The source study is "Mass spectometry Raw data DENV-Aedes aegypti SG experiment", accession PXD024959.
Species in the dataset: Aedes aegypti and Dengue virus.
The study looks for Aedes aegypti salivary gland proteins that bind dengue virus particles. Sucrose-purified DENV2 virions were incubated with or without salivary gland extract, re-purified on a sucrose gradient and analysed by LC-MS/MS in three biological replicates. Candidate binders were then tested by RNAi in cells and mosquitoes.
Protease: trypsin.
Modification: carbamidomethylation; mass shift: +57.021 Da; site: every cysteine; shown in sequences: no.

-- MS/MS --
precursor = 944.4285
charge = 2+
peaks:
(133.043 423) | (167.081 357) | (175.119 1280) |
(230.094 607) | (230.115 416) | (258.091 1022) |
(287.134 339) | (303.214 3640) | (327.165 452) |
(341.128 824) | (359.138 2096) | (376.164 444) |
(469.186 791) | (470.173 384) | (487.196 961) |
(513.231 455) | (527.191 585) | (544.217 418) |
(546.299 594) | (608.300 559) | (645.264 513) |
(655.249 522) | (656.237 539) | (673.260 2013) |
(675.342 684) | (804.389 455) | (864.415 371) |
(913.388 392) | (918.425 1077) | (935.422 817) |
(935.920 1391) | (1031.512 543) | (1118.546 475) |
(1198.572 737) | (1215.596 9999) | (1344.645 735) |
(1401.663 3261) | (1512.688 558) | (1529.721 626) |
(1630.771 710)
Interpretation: CPTQGEPSLNEEQDKR, very strong
Modifications: only the fixed ones
Formula: C75H122N24O31S
Mass error: -0.2 ppm
Matched intensity: 97%
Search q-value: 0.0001
Labelled peaks:
| m/z | ion |
|---|---|
| 1215.596 | y10 |
| 303.214 | y2 |
| 1401.663 | y12 |
| 359.138 | b3 |
| 673.260 | b6 |
| 935.920 | parent-NH3++ |
| 175.119 | y1 |
| 918.425 | y7 |
| 258.091 | b2 |
| 487.196 | b4 |
| 341.128 | b3-H2O |
| 935.422 | parent-H2O++ |
| 469.186 | b4-H2O |
| 1198.572 | y10-NH3 |
| 1344.645 | y11 |
| 1630.771 | y14 |
| 675.342 | y5 |
| 1529.721 | y13 |
| 230.094 | a2 |
| 546.299 | y4 |
| 527.191 | b5-NH3 |
| 608.300 | y10++ |
| 1512.688 | y13-NH3 |
| 1031.512 | y8 |
| 656.237 | b6-NH3 |
| 655.249 | b6-H2O |
| 645.264 | a6 |
| 1118.546 | y9 |
| 804.389 | y6 |
| 513.231 | PTQGE internal |
| 327.165 | PTQ internal |
| 133.043 | a1 |
| 544.217 | b5 |
| 230.115 | TQ internal |
| 470.173 | b4-NH3 |
| 864.415 | y15++ |
| 287.134 | TQG internal |